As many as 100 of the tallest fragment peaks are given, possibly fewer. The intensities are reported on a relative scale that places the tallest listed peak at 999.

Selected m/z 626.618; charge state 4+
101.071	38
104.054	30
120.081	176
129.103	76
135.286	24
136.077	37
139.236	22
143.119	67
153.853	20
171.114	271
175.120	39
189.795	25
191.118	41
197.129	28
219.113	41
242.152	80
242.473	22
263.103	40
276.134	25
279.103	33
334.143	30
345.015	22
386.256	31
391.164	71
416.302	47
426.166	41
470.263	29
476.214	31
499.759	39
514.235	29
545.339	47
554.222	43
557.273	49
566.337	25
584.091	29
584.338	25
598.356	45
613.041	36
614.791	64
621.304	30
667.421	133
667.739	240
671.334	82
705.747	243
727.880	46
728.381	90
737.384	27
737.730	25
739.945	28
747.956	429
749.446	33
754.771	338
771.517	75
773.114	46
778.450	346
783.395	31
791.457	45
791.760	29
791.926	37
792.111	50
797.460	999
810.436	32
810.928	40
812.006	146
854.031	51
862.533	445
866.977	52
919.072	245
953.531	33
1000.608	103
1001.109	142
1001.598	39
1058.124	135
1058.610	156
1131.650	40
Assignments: 175.120 (y1), 416.302 (y3), 545.339 (y4), 771.517 (y6), 386.256 (y6++), 747.956 (y12++), 812.006 (y13++), 862.533 (y14++), 919.072 (y15++), 613.041 (y15+++), 1000.608 (y16++), 1058.124 (y17++), 705.747 (y17+++), 1131.650 (y18++), 754.771 (y18+++), 778.450 (y19+++), 584.091 (y19++++), 797.460 (y20+++), 171.114 (b2), 242.152 (b3), 866.977 (b15++), 854.031 (y14-NH3++), 143.119 (a2), 191.118 (AF-CO internal), 219.113 (AF internal), 263.103 (FD internal), 276.134 (GAF internal), 334.143 (AFD internal), 391.164 (GAFD internal), 426.166 (FDY internal), 120.081 (imm(F)), 136.077 (imm(Y)), 584.338 (y19++++ iso1), 1001.109 (y16++ iso1)
Peptide: LGAFDYLTKPLRLEDLLEKLR
Confidence: confident, 99%
Next best: none
Modified residues: none
Calculated monoisotopic mass: 2502.4210 Da
Share of listed intensity explained: 72%
Bond coverage: 13 of 20
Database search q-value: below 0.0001
Source protein: Response regulator (DVU_2963, Q726Z3)
Taxon: Nitratidesulfovibrio vulgaris
Measured neutral mass: 2502.443 Da

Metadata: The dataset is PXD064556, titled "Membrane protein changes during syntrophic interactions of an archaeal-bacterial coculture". The study covers Nitratidesulfovibrio vulgaris str. Hildenborough and Methanococcus maripaludis S2. Proteins were cut into peptides with trypsin. Data were collected with HCD fragmentation on Orbitrap Exploris 480.